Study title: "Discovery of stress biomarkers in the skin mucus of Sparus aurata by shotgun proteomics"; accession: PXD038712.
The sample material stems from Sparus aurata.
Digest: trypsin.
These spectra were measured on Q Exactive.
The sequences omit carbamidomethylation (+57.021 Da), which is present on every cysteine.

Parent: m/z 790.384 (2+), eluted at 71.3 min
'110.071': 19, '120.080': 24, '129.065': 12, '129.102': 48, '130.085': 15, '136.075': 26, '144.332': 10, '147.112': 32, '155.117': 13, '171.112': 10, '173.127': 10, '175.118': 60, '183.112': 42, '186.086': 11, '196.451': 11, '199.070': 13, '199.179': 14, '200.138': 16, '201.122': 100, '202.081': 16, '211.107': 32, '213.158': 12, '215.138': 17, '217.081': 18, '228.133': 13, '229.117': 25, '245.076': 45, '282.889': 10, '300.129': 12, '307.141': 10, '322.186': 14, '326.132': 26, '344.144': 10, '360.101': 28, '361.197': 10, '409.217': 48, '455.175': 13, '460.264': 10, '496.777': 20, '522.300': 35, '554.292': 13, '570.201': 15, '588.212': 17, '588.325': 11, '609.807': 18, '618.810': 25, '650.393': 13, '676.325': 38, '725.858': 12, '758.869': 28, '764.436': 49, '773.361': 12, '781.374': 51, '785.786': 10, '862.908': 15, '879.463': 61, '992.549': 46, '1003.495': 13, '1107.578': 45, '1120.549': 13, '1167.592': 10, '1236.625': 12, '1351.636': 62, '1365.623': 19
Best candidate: EVDEDLDNKLSFR
P(correct): 99%
Competing matches: n/a
Calculated monoisotopic mass: 1578.7526 Da; Matched intensity: 64%; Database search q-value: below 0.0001; Protein: EF-hand domain family, member D2 (EFHD2, A0A671TVG7); Position in protein: 132-144; Precursor neutral mass: 1578.753 Da; Order taken from the database: none
Fragment matches: 120.080 imm F, 175.118 y1, 201.122 a2, 211.107 b2-H2O, 217.081 int. DE-CO, 229.117 b2, 245.076 int. DE, 322.186 y2, 326.132 b3-H2O, 344.144 b3, 360.101 int. DED, 409.217 y3, 455.175 b4-H2O, 496.777 y8++, 522.300 y4, 554.292 y9++, 570.201 b5-H2O, 588.212 b5, 609.807 y10-H2O++, 618.810 y10++, 650.393 y5, 676.325 y11++, 725.858 y12++, 764.436 y6, 781.374 p-H2O++, 879.463 y7, 992.549 y8, 1107.578 y9, 1236.625 y10, 1351.636 y11